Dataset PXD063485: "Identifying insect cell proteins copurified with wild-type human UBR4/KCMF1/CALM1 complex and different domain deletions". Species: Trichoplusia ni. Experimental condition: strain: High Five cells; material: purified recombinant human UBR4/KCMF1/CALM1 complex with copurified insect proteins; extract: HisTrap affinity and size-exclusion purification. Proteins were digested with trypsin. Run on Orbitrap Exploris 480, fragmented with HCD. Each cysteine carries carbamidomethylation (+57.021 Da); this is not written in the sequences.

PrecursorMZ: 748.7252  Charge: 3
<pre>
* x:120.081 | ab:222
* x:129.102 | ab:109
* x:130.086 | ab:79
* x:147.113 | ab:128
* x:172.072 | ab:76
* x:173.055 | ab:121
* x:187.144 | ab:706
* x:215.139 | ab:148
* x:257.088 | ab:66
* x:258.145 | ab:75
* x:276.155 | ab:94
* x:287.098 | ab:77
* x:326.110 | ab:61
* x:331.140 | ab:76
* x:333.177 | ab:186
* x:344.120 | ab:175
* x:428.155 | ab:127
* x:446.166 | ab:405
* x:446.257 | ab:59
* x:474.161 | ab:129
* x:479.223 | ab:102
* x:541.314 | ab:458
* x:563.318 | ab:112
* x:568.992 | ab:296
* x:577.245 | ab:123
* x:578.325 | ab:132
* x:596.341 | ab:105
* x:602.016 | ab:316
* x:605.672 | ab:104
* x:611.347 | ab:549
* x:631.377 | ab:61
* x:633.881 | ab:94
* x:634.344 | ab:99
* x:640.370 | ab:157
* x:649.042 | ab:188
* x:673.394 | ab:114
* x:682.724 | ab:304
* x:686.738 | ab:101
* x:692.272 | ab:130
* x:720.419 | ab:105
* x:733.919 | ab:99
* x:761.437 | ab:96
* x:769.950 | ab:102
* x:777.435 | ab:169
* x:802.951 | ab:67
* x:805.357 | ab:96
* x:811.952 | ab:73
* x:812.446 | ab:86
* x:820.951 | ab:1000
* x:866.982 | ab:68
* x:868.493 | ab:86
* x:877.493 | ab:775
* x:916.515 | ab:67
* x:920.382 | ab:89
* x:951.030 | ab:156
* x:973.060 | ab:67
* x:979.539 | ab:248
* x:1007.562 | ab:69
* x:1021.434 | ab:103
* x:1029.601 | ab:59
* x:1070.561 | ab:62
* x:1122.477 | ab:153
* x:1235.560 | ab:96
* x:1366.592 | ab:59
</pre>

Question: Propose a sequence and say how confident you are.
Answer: DGNGFISSAELRHLLSTLGEK (prob. 99%)

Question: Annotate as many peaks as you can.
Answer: y1 (147.113); y2 (276.155); y3 (333.177); y4 (446.257); y6 (634.344); y11²⁺ (633.881); y13²⁺ (733.919); y14²⁺ (777.435); y15²⁺ (820.951); y16²⁺ (877.493); y17²⁺ (951.030); y18²⁺ (979.539); b2 (173.055); b3 (287.098); b4 (344.120); y1-H2O (129.102); y1-NH3 (130.086); y2-H2O (258.145); y15-H2O²⁺ (811.952); y16-H2O²⁺ (868.493); b4-H2O (326.110); b5-NH3 (474.161); internal GN (172.072); internal TL-CO (187.144); internal TL (215.139); Imm-F (120.081)

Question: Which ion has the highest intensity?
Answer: Ion y15²⁺ is the peak at m/z 820.951: the last 15 residues (SSAELRHLLSTLGEK), charge 2+.

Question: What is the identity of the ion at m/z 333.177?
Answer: m/z: 333.177 | Ion: y3 | Description: the last 3 residues (GEK), charge 1+

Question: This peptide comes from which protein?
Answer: Myosin-2 essential light chain isoform X1 (LOC113506308, A0A7E5WVS6), residues 101 to 121.